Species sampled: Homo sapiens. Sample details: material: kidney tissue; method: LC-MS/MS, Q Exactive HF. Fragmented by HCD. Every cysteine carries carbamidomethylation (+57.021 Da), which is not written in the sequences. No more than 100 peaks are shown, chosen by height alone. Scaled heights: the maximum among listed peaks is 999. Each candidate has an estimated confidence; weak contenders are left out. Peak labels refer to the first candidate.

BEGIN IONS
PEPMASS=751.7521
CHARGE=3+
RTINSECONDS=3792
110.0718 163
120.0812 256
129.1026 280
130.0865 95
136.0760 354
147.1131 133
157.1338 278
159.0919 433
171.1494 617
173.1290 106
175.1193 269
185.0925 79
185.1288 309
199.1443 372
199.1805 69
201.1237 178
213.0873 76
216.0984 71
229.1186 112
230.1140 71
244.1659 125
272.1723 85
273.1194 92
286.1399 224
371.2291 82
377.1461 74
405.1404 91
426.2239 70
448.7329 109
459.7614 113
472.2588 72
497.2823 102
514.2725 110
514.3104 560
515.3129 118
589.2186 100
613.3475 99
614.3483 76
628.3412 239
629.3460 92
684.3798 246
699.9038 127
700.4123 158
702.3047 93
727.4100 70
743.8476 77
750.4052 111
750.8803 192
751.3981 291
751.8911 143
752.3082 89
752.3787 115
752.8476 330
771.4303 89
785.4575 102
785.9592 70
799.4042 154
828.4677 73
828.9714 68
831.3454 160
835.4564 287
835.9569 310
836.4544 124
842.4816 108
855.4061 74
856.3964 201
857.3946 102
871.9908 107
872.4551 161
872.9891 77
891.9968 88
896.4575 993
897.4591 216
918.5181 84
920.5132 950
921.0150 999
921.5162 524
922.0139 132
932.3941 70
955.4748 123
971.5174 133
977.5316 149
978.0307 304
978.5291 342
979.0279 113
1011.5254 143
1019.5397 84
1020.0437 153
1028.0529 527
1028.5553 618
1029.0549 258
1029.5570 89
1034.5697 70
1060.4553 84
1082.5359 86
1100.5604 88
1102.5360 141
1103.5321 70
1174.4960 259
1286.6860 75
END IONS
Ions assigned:
y1	175.12
y4	514.31
y9	1011.53
y11	1286.69
y15++	835.46
y16++	892.00
y17++	920.51
y18++	977.53
y19++	1028.05
b2	199.14
y4-NH3	497.28
y12-H2O++	684.38
y19-NH3++	1019.54
b12-NH3++	613.35
a2	171.15
internal TNG	273.12
internal VAD	286.14
imm(F)	120.08
y4 M+1	515.31
y15++ M+1	835.96
y15++ M+2	836.45
y17++ M+1	921.02
y17++ M+2	921.52
y17++ M+3	922.01
y18++ M+1	978.03
y18++ M+2	978.53
y18++ M+3	979.03
y19-NH3++ M+1	1020.04
y19++ M+1	1028.56
y19++ M+2	1029.05
y19++ M+3	1029.56
Suggested sequence: VVTNGLGINVFKDPVADPNKR (0.99)
Source protein: Nicotinamide phosphoribosyltransferase (NAMPT, P43490) | Protein positions: 404-424 | Organism: Homo sapiens | Observed mass: 2252.234 Da